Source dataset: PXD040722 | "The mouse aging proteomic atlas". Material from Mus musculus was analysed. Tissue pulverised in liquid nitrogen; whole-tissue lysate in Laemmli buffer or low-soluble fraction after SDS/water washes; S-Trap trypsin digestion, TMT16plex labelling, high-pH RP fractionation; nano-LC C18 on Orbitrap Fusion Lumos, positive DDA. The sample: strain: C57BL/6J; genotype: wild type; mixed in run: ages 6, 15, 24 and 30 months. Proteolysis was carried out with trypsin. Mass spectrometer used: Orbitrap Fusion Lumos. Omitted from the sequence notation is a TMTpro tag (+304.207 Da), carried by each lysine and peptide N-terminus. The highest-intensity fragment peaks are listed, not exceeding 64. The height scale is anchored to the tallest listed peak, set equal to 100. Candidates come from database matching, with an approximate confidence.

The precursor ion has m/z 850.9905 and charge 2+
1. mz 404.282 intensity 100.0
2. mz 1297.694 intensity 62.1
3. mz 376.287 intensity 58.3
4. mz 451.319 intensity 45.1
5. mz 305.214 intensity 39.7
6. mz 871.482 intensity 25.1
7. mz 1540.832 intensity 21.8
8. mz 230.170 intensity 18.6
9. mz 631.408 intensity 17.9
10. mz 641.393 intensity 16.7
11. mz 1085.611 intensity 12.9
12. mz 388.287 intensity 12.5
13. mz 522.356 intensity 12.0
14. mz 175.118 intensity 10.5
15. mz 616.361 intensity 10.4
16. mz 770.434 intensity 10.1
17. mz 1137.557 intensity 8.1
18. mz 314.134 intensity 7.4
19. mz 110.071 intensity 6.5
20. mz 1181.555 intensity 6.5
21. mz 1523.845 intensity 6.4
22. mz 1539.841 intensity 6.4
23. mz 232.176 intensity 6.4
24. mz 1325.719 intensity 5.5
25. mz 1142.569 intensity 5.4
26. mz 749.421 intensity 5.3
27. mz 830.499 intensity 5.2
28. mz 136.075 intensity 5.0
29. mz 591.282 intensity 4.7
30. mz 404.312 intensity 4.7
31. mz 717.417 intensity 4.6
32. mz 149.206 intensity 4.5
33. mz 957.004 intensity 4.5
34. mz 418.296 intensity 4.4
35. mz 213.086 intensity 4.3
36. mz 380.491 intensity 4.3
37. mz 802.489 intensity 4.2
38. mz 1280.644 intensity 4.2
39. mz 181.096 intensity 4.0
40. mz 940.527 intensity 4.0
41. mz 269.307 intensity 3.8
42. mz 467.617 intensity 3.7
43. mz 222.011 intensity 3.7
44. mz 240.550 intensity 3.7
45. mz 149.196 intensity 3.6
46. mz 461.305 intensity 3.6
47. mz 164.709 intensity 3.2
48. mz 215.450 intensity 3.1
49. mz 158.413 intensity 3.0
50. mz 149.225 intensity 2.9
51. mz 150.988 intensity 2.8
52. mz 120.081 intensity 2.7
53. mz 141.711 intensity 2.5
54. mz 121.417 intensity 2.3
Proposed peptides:
* VPDTITEW[Trp->Kynurenin]K	probable, 90%
Mods: oxidation to kynurenine on W8
Formula: C65[13C]14H127N13[15N]4O23
Monoisotopic mass: 1699.9642 Da
Error: +1.3 ppm
Intensity explained: 62%
Cleavages seen: 6 of 8
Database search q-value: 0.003
Fragment annotation: 451.319 y1 +K | 641.393 y2 +W[Trp->Kynurenin] | 770.434 y3 +E | 871.482 y4 +T | 1085.611 y6 +TI | 1297.694 y8 +PD | 404.282 b1 +V | 616.361 b3 +PD | 830.499 b5 +TI | 376.287 a1 | 213.086 PD internal | 314.134 PDT internal | 305.214 tag ion